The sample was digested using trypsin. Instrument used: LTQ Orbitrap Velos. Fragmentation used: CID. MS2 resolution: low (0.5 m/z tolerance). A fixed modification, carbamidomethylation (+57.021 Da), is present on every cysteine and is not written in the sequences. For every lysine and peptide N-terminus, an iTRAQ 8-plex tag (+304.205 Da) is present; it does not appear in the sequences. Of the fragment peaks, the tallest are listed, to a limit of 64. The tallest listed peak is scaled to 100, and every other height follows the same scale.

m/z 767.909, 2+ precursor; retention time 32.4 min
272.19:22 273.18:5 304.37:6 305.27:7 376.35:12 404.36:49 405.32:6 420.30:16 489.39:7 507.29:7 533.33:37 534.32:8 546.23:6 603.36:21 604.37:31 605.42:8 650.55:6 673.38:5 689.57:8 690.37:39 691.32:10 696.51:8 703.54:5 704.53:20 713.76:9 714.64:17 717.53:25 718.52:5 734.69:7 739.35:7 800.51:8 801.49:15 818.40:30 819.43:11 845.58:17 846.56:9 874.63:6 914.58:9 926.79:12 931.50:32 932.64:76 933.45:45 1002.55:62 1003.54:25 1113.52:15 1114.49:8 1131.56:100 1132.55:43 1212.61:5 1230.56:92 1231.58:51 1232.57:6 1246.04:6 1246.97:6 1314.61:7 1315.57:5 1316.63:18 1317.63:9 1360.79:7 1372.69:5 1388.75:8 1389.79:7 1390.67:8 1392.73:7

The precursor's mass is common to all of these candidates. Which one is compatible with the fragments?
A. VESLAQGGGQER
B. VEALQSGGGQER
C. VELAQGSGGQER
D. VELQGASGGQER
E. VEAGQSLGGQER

VEALQSGGGQER, option B.

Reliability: high, 99%
Identified fragments:
y2: 304.37
a1: 376.35
b1: 404.36
b1 M+1: 405.32
y4: 489.39
b2: 533.33
b2 M+1: 534.32
y5: 546.23
y6: 603.36
b3: 604.37
b3 M+1: 605.42
y7-NH3: 673.38
a4: 689.57
y7: 690.37
y7 M+1: 691.32
b4: 717.53
b4 M+1: 718.52
y8-H2O: 800.51
y8-NH3: 801.49
y8: 818.40
y8 M+1: 819.43
b5: 845.58
b5 M+1: 846.56
b6-H2O: 914.58
y9: 931.50
b6: 932.64
b6 M+1: 933.45
y10: 1002.55
y10 M+1: 1003.54
y11-H2O: 1113.52
y11-H2O M+1: 1114.49
y11: 1131.56
y11 M+1: 1132.55
b11: 1360.79